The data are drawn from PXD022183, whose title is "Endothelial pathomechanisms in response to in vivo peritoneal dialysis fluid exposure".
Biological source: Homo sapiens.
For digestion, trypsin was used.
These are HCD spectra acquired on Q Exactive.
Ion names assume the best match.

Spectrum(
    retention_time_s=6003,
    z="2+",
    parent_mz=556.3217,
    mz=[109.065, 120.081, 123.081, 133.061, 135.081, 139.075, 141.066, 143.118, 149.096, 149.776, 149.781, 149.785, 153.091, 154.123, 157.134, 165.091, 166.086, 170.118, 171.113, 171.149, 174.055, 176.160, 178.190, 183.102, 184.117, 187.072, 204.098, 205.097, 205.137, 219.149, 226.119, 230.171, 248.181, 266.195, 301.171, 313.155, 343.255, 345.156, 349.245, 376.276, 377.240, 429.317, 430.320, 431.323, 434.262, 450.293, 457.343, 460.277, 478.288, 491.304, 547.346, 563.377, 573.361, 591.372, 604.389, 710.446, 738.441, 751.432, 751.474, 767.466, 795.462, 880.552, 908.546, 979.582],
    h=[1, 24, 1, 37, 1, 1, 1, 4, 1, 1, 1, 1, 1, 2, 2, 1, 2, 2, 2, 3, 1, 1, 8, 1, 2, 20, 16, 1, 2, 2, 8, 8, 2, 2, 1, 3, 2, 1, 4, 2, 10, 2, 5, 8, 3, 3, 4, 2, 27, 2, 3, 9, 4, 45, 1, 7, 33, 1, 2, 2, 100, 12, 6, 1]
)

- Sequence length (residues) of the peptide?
  Peptide length = 8 residues.

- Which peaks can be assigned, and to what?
  imm(F) 120.081, y1 133.061, internal GI-28 143.118, internal GI 171.113, y2-17 187.072, y2 204.098, internal FG 205.097, intact tag 230.171, a1 349.245, b1 377.240, a2 450.293, b2-18 460.277, b2 478.288, a3 563.377, b3-18 573.361, b3 591.372, a4 710.446, b4 738.441, a5 767.466, b5 795.462, a6 880.552, b6 908.546, b7 979.582

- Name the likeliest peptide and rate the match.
  [TMT6plex]-FTLFGIAN
Confidence: 99%
Close rivals: none found